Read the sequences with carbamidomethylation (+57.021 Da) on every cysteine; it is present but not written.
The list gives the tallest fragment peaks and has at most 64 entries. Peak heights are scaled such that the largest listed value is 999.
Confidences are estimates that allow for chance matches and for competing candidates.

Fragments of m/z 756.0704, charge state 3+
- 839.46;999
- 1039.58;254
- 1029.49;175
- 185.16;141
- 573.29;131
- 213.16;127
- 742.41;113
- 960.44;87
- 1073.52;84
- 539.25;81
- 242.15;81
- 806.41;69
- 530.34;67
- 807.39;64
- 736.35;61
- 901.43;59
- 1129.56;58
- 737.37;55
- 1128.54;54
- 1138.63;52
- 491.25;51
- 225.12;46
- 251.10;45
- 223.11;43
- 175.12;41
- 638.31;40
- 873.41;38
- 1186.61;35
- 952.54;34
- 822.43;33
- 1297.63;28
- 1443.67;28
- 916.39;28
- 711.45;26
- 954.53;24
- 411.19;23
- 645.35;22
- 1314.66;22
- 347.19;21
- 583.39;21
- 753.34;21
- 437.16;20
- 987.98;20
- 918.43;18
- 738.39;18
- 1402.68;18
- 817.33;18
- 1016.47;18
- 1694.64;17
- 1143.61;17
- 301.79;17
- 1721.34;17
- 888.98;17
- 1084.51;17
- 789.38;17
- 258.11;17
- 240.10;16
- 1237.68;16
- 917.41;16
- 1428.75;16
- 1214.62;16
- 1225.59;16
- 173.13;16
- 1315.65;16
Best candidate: IVYDPPSEQVVSIPPDLLER
Probability correct: 99%
Modified residues: none
Theoretical neutral mass: 2265.1893 Da
Mass error: +0.0 ppm
Matched intensity: 63%
Protein's organism: Sordaria macrospora
Fragment ions:
- 839.46;999 y7
- 1039.58;254 y9
- 1029.49;175 b9
- 185.16;141 a2
- 573.29;131 ?
- 213.16;127 b2
- 742.41;113 y6
- 960.44;87 ?
- 1073.52;84 ?
- 539.25;81 internal PPSEQ
- 242.15;81 ?
- 806.41;69 ?
- 530.34;67 y4
- 807.39;64 ?
- 736.35;61 ?
- 901.43;59 b8
- 1129.56;58 ?
- 737.37;55 ?
- 1128.54;54 b10
- 1138.63;52 y10
- 491.25;51 b4
- 225.12;46 ?
- 251.10;45 ?
- 223.11;43 ?
- 175.12;41 y1
- 638.31;40 internal PPSEQV
- 873.41;38 ?
- 1186.61;35 ?
- 952.54;34 y8
- 822.43;33 y7-NH3
- 1297.63;28 b12-NH3
- 1443.67;28 ?
- 916.39;28 ?
- 711.45;26 ?
- 954.53;24 ?
- 411.19;23 internal PPSE
- 645.35;22 y5
- 1314.66;22 b12
- 347.19;21 ?
- 583.39;21 ?
- 753.34;21 ?
- 437.16;20 ?
- 987.98;20 ?
- 918.43;18 ?
- 738.39;18 ?
- 1402.68;18 ?
- 817.33;18 ?
- 1016.47;18 ?
- 1694.64;17 ?
- 1143.61;17 ?
- 301.79;17 ?
- 1721.34;17 ?
- 888.98;17 ?
- 1084.51;17 ?
- 789.38;17 ?
- 258.11;17 internal EQ
- 240.10;16 internal EQ-H2O
- 1237.68;16 ?
- 917.41;16 ?
- 1428.75;16 ?
- 1214.62;16 ?
- 1225.59;16 ?
- 173.13;16 ?
- 1315.65;16 ?
Another precursor seems to contribute: LQSYADLKEPYSAIEQILSHYPEAEK, 4+, precursor 756.38. Ions: b2 (242.15), y3 (347.19), y5 (573.29), y6 (736.35), y7 (873.41), y8 (960.44), y9 (1073.52), y10 (1186.61)

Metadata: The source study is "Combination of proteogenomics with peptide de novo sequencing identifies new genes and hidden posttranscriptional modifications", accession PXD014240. The analysed material came from Sordaria macrospora. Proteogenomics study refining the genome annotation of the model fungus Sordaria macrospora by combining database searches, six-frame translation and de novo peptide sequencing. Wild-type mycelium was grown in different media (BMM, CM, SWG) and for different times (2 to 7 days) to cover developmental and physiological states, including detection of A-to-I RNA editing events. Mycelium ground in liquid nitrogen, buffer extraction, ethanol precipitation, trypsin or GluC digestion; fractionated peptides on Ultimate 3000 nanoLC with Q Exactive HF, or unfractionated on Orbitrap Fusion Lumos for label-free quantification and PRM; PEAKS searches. Experimental condition: strain: R19027 (wild type); genotype: wild type; genome: PRJNA391581; material: mycelium; time: 7 days; medium: BMM liquid medium; method: trypsin digestion, pH 8. The digesting enzyme was trypsin.